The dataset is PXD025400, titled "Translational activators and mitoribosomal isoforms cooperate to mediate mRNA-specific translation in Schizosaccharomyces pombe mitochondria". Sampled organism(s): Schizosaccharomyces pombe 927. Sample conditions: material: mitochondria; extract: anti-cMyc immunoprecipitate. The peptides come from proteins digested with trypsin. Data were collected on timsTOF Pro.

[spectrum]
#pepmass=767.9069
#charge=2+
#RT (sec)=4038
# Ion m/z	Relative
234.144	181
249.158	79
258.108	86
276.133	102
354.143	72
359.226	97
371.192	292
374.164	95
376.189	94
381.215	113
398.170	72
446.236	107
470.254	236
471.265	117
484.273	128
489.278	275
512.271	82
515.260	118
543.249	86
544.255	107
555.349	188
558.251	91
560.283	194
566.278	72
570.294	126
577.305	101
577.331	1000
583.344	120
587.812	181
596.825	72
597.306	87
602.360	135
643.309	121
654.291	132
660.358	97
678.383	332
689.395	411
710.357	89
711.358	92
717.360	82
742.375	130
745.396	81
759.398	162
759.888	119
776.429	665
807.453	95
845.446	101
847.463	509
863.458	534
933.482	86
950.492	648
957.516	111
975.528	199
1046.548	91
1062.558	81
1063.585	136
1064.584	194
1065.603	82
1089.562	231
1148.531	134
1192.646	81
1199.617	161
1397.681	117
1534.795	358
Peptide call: LGFQNQASSILSNR (secure)
Modified residues: none; Elemental formula: C65H107N21O22; Calculated mass: 1533.7900 Da; Mass error: +6.1 ppm; Explained intensity: 35%; Bonds covered: 9 of 13; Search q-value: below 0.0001; Protein match: Charged multivesicular body protein 7 (cmp7, O94730); Protein positions: 136-149; Precursor neutral mass: 1533.799 Da
Fragment matches: 376.189 is y3 | 489.278 is y4 | 602.360 is y5 | 689.395 is y6 | 776.429 is y7 | 847.463 is y8 | 975.528 is y9 | 1089.562 is y10 | 711.358 is y13^2 | 446.236 is b4 | 560.283 is b5 | 471.265 is y4-H2O | 957.516 is y9-H2O | 1199.617 is y11-H2O | 543.249 is b5-NH3 | 759.398 is precursor-NH3^2 | 1534.795 is precursor | 374.164 is internal QASS
Probable second peptide in the scan: VLEQLSGQTPVFSK, charge 2, m/z 766.92; its peaks: 234.144 is y2 | 381.215 is y3 | 577.331 is y5 | 583.344 is b5 | 678.383 is y6 | 863.458 is y8 | 950.492 is y9 | 1063.585 is y10